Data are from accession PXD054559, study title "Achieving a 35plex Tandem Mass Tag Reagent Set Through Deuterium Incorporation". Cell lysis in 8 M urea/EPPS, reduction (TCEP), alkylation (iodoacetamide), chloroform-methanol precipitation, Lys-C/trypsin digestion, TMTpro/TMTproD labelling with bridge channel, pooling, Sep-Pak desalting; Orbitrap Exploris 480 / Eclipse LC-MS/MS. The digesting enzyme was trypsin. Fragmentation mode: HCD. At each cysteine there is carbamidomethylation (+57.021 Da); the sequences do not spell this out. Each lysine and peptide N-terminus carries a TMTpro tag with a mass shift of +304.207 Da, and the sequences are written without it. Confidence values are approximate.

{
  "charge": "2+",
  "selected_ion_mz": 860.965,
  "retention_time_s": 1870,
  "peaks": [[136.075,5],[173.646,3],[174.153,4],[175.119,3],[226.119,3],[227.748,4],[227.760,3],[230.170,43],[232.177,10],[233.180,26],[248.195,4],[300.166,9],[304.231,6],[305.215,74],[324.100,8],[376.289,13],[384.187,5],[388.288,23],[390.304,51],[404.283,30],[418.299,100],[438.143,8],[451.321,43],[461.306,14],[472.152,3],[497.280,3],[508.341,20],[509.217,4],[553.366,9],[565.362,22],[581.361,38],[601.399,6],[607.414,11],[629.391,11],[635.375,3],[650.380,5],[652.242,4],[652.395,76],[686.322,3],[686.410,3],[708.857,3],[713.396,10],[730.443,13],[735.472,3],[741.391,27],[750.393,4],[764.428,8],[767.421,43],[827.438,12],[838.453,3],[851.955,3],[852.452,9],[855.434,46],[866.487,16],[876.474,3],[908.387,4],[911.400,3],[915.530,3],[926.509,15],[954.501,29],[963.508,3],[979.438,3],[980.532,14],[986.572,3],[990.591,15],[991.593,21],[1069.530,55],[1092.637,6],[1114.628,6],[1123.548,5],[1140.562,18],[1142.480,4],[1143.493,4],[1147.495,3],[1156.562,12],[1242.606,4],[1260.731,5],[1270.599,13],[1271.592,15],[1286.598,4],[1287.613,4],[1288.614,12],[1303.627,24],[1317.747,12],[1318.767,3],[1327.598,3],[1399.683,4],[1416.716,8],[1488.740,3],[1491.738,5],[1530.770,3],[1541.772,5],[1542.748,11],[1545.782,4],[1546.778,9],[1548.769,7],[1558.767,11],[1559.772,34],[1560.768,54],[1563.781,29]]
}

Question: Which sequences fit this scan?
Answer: LYCNVDSNK
Confidence: 0.99
Not ruled out: nothing close

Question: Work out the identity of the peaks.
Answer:
  418.299 b1
  652.395 y3
  305.215 intact tag
  1069.530 b6
  390.304 a1
  855.434 b4
  451.321 y1
  767.421 y4
  581.361 b2
  954.501 b5
  741.391 b3
  1303.627 y8
  565.362 y2
  1140.562 y7
  866.487 y5
  926.509 a5
  1271.592 b8 13C
  980.532 y6
  1270.599 b8
  1156.562 b7
  827.438 a4
  713.396 a3
  553.366 a2
  852.452 precursor-NH3 2+
  324.100 internal-YC
  438.143 internal-YCN
  136.075 imm. Y
  1286.598 y8-NH3
  750.393 y4-NH3
  1242.606 a8
  851.955 precursor-H2O 2+
  963.508 y6-NH3

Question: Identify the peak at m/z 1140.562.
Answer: The signal at m/z 1140.562 is annotated y7: the last 7 residues (CNVDSNK), charge 1+.

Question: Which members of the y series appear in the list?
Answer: y1, y2, y3, y4, y5, y6, y7 and y8.

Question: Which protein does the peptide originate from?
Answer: Exosome complex component 10 (EXOSC10, Q01780), residues 409 to 417.